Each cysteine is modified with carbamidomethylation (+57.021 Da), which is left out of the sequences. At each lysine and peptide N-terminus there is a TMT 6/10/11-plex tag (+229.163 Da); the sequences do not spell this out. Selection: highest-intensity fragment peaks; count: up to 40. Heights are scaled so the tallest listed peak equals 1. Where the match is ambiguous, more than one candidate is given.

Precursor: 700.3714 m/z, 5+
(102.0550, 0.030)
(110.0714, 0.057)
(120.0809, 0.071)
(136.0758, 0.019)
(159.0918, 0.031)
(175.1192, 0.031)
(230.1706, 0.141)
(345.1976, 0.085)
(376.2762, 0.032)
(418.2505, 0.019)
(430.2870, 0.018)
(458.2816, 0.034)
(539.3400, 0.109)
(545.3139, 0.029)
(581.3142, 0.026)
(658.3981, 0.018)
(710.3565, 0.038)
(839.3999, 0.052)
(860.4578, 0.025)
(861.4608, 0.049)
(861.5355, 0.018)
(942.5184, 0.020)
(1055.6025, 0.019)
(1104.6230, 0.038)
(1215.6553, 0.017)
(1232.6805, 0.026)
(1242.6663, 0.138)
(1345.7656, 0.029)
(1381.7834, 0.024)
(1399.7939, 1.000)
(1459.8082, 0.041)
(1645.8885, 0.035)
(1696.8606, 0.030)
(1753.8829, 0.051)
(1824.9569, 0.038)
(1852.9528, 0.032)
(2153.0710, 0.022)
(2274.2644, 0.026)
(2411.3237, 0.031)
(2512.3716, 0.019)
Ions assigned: y1 175.1192; y5 861.5355; y7 1104.6230; y8 1232.6805; y9 1345.7656; y10 1459.8082; y11 1645.8885; y15 2274.2644; y16 2411.3237; y17 2512.3716; b2 418.2505; b3 581.3142; b4 710.3565; b5 839.3999; b10 1696.8606; b11 1753.8829; b12 1852.9528; b14 2153.0710; y8-NH3 1215.6553; a12 1824.9569; imm. E 102.0550; imm. H 110.0714; imm. F 120.0809; imm. Y 136.0758; imm. W 159.0918; cleaved tag 230.1706
Possible sequences:
#1 TSYEEFTHKDGVWNLQNEVTKER (confidence 0.99)
Modified residues: only the fixed ones
Precursor error: +0.3 ppm
Intensity explained: 38%
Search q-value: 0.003
Order not fixed by the main ion series: T1-S2, K9-D10, N17-E18, V19-E22

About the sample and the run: The analysed material came from Homo sapiens. The sample: strain: iPSC line with NKX2-1 GFP and SFTPC tdTomato reporters; material: iPSC-derived alveolar epithelial type 2 cells; genotype: doxycycline-inducible KRAS G12D in AAVS1; extract: whole proteome; tmt mix: doxycycline vs vehicle. The protease here was trypsin. Mass spectrometer: Q Exactive HF-X. Processing: isotope clusters collapsed and converted to charge 1; other peaks left as measured.